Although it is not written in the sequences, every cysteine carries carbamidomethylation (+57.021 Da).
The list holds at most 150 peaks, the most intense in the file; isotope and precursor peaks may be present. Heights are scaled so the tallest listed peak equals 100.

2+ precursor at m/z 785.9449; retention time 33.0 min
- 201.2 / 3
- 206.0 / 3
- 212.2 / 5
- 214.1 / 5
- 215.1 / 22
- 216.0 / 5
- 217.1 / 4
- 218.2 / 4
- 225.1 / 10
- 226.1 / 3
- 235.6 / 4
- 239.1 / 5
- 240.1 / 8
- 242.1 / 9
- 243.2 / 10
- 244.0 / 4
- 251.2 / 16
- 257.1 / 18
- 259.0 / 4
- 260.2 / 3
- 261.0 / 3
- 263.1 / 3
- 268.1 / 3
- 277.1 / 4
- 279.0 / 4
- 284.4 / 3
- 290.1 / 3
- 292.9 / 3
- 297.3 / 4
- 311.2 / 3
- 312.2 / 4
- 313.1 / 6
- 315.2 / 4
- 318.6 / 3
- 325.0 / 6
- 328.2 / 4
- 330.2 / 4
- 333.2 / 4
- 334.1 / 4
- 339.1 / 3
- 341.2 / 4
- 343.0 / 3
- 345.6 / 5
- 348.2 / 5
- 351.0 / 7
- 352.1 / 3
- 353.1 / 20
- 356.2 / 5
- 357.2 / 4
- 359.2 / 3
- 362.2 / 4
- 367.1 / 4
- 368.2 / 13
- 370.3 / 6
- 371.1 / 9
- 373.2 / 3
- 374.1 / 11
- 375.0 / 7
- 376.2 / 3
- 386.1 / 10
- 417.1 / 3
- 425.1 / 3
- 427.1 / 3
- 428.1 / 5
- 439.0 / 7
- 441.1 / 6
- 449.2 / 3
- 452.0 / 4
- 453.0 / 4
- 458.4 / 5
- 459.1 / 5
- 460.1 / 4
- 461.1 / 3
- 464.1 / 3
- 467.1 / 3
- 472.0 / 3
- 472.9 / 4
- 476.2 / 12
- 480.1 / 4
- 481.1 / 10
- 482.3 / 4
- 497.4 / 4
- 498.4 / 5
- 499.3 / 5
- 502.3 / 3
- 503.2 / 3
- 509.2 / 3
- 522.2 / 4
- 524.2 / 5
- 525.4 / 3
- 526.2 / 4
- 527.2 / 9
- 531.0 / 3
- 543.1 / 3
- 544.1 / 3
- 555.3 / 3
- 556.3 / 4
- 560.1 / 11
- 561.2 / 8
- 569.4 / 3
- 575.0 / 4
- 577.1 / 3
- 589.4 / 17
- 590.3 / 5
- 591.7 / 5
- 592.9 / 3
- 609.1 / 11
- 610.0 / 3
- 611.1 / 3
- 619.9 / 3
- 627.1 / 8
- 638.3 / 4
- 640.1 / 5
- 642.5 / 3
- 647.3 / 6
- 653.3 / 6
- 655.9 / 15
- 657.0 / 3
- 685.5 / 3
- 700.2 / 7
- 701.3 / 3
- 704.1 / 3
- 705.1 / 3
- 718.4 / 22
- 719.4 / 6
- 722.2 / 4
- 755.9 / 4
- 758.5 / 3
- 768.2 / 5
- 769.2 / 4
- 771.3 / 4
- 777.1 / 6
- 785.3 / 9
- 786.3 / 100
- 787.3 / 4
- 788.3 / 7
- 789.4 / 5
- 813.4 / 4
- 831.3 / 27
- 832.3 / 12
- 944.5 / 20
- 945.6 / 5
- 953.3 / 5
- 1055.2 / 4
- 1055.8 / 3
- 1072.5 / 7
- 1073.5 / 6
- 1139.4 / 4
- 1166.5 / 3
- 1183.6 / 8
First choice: ELQQQIIELNSKK (0.99)
Modified residues: none
Elemental formula: C68H119N19O23
Share of listed intensity explained: 26%
Bonds covered: 9 of 12
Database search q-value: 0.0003
Taxon: Bacillus subtilis
Measured neutral mass: 1569.875 Da
Marked peaks: a2 at 215.1, b2-H2O at 225.1, b2 at 243.2, y2-H2O at 257.1, b3-H2O at 353.1, y3 at 362.2, b3 at 371.1, y4 at 476.2, b4 at 499.3, y5 at 589.4, y5 iso1 at 590.3, b5 at 627.1, y6 at 718.4, y6 iso1 at 719.4, precursor-H2O(2+) at 777.1, y7 at 831.3, y7 iso1 at 832.3, y8 at 944.5, y8 iso1 at 945.6, y9 at 1072.5

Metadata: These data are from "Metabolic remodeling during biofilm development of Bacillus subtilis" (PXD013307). Taxon: Bacillus subtilis subsp. subtilis NCIB 3610 = ATCC 6051 = DSM 10. Recorded for this sample: strain: NCIB 3610; material: pellicle biofilm cells; time: 32 h. Digestion enzyme: trypsin. These are HCD spectra. Fragment tolerance: 0.5 m/z.